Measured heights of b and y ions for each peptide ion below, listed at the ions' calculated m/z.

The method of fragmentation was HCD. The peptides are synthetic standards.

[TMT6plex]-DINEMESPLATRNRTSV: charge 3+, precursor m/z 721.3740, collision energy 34
205.118	29	y2+
306.166	14	y3+
345.197	405	b1+
458.281	174	b2+
462.267	43	y4+
509.294	14	y9++
557.820	101	y10++
572.324	376	b3+
576.310	87	y5+
601.336	478	y11++
665.857	14	y12++
701.367	999	b4+
731.378	130	y13++
793.906	29	b12++
795.899	43	y14++
832.407	290	b5+
850.927	14	b13++
852.920	72	y15++
904.496	14	y8+
909.462	246	y16++
961.450	275	b6+
1048.482	145	b7+
1114.633	43	y10+
1330.707	14	y12+

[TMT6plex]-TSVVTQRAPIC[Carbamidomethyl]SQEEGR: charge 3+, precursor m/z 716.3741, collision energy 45
175.119	480	y1+
232.140	799	y2+
331.218	240	b1+
361.183	340	y3+
418.250	609	b2+
490.226	70	y4+
501.301	240	b7++
517.318	999	b3+
536.819	100	b8++
585.346	40	b9++
616.387	679	b4+
618.284	80	y5+
641.888	90	b10++
705.316	210	y6+
717.434	180	b5+
721.903	50	b11++
765.419	50	b12++
845.493	120	b6+
865.347	250	y7+
978.431	110	y8+
1075.484	410	y9+
1146.521	180	y10+

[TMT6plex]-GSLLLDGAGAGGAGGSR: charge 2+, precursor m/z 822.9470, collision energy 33
175.119	80	y1+
287.192	70	b1+
319.172	10	y3+
374.224	110	b2+
376.194	20	y4+
447.231	10	y5+
487.308	220	b3+
504.252	20	y6+
561.274	40	y7+
600.392	260	b4+
632.311	20	y8+
689.333	70	y9+
713.476	140	b5+
760.370	30	y10+
817.391	999	y11+
828.503	699	b6+
885.524	40	b7+
932.418	150	y12+
956.561	70	b8+
1013.583	40	b9+
1045.502	130	y13+
1084.620	40	b10+
1141.641	20	b11+
1158.586	70	y14+
1198.663	20	b12+
1269.700	20	b13+
1271.670	30	y15+

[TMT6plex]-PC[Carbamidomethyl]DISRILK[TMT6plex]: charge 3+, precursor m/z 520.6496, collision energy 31
376.276	140	y1+
379.776	10	y4++
423.292	20	y5++
479.753	140	b6++
479.834	999	y6++
487.254	20	b2+
489.360	160	y2+
536.295	30	b7++
537.348	20	y7++
592.837	40	b8++
602.281	539	b3+
602.444	120	y3+
617.363	10	y8++
715.365	80	b4+
802.397	20	b5+

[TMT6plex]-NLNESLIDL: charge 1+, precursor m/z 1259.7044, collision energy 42
344.213	999	b1+
457.297	310	b2+
571.340	370	b3+
700.383	370	b4+
787.415	220	b5+
900.499	20	b6+

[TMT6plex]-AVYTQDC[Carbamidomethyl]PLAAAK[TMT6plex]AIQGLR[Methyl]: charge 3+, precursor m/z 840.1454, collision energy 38
189.135	609	y1+
301.207	989	b1+
359.240	160	y3+
400.276	999	b2+
487.299	170	y4+
514.843	100	y7++
550.361	170	y8++
563.339	699	b3+
585.880	290	y9++
600.383	130	y5+
621.398	300	y10++
664.387	400	b4+
671.420	270	y6+
726.467	490	y12++
792.445	240	b5+
806.482	719	y13++
863.995	120	y14++
907.472	919	b6+
924.508	260	b13++
928.025	110	y15++
960.027	150	b14++
978.549	250	y16++
1016.569	70	b15++
1028.678	170	y7+
1060.080	260	y17++
1067.503	509	b7+
1080.598	70	b16++
1099.715	260	y8+
1109.109	80	b17++
1109.614	230	y18++
1165.651	80	b18++
1170.752	430	y9+
1241.789	280	y10+
1277.640	80	b9+
1348.677	60	b10+
1354.873	70	y11+
1451.926	200	y12+
1611.957	60	y13+
1726.984	50	y14+

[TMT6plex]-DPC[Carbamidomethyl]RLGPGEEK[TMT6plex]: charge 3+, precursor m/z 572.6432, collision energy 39
345.197	919	b1+
346.195	110	y4++
376.276	140	y1+
379.694	130	b4++
394.721	170	y5++
423.232	60	y6++
436.237	20	b5++
442.250	40	b2+
464.747	30	b6++
505.318	140	y2+
541.784	10	b8++
557.825	40	y8++
602.281	30	b3+
606.306	50	b9++
634.361	50	y3+
637.840	10	y9++
670.827	30	b10++
686.366	999	y10++
691.382	90	y4+
788.435	80	y5+
845.457	80	y6+
958.541	40	y7+

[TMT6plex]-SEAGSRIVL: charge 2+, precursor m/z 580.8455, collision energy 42
132.102	60	y1+
231.170	160	y2+
317.202	180	b1+
409.222	999	b6++
422.748	10	y8++
446.245	380	b2+
465.764	150	b7++
500.355	30	y4+
515.298	170	b8++
517.282	310	b3+
574.303	360	b4+
587.388	20	y5+
644.409	60	y6+
661.335	240	b5+
715.446	290	y7+
817.437	10	b6+
844.489	120	y8+

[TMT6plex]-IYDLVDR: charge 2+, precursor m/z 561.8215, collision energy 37
175.119	999	y1+
290.146	50	y2+
343.254	270	b1+
389.214	30	y3+
502.298	659	y4+
506.318	90	b2+
617.325	50	y5+
621.345	879	b3+
734.429	370	b4+
780.389	230	y6+
833.497	130	b5+
948.524	300	b6+

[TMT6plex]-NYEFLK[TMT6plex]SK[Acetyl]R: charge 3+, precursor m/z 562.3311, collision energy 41
175.119	999	y1+
344.213	589	b1+
345.224	130	y2+
395.261	70	y4++
432.257	240	y3+
451.803	120	y5++
507.276	500	b2+
525.337	420	y6++
589.858	150	y7++
627.368	529	b6++
636.319	859	b3+
670.884	260	b7++
671.390	430	y8++
783.387	529	b4+
789.514	100	y4+
896.472	250	b5+
902.598	70	y5+
1049.667	100	y6+
1178.709	70	y7+
1341.773	90	y8+

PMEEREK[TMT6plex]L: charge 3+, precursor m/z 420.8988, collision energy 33
132.102	30	y1+
229.101	20	b2+
387.755	50	y4++
452.277	160	y5++
489.360	30	y2+
516.798	390	y6++
565.297	10	b7++
582.318	999	y7++
618.402	30	y3+

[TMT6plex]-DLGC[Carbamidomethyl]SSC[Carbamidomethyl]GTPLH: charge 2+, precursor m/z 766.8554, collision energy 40
156.077	999	y1+
269.161	90	y2+
345.197	220	b1+
366.214	110	y3+
458.281	70	b2+
467.261	10	y4+
515.303	90	b3+
675.333	100	b4+
762.365	100	b5+
849.397	80	b6+
1009.428	50	b7+
1066.449	80	b8+
1167.497	50	b9+

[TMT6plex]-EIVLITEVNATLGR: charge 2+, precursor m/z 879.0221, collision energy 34
175.119	170	y1+
232.140	70	y2+
345.224	60	y3+
359.213	999	b1+
446.272	50	y4+
472.297	879	b2+
517.309	70	y5+
571.365	909	b3+
631.352	90	y6+
684.449	749	b4+
730.421	280	y7+
797.533	450	b5+
859.463	130	y8+
898.581	120	b6+
960.511	460	y9+
1027.624	140	b7+
1073.595	320	y10+
1126.692	80	b8+
1186.679	340	y11+
1240.735	20	b9+
1285.747	270	y12+
1311.772	20	b10+
1398.832	170	y13+
1412.820	20	b11+
1582.925	10	b13+